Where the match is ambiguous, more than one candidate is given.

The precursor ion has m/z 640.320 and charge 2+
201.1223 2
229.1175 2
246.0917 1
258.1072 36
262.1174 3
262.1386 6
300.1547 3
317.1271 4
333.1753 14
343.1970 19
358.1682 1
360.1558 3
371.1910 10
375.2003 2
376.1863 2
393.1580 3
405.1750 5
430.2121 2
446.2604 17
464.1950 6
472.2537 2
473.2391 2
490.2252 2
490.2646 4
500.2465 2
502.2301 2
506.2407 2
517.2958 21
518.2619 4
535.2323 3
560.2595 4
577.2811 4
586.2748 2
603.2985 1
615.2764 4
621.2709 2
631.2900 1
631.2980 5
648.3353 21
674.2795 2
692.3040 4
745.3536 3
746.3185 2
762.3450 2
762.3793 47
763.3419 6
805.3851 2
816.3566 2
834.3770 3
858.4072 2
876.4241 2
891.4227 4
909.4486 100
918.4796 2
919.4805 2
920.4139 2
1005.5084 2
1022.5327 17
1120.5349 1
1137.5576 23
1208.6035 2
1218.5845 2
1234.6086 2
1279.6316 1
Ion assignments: {"y8": 909.4486, "y7": 762.3793, "b3": 258.1072, "y10": 1137.5576, "y6": 648.3353, "y5": 517.2958, "a4": 343.1970, "y9": 1022.5327, "y4": 446.2604, "y3": 333.1753, "b4": 371.1910, "y2": 262.1386, "b7": 763.3419, "int FNMA": 464.1950, "b5": 518.2619, "a5": 490.2646, "b6-NH3": 615.2764, "int NMA": 317.1271, "int FNM": 393.1580, "y7-NH3": 745.3536, "int FN": 262.1174, "int ADI": 300.1547, "b8": 834.3770, "int NMAL": 430.2121, "b5-H2O": 500.2465, "y11": 1208.6035, "int DIF": 376.1863, "b7-NH3": 746.3185, "int DIFN": 490.2252, "int DI": 229.1175, "int DI-CO": 201.1223, "int IFN": 375.2003, "y9-NH3": 1005.5084, "int IFNM": 506.2407, "parent": 1279.6316, "y10-NH3": 1120.5349, "int NM": 246.0917}
Best candidate: AADIFNMALADK (very strong, 99%)
PTMs: none | Molecular formula: C56H90N14O18S | Monoisotopic mass: 1278.6278 Da | Matched intensity: 86% | Bonds covered: 10 of 11 | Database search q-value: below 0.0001 | Order not shown by the fragments: D11-K12

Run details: The sample comes from Caulobacter vibrioides NA1000. The sample was digested using trypsin. Mass spectrometer: timsTOF Pro.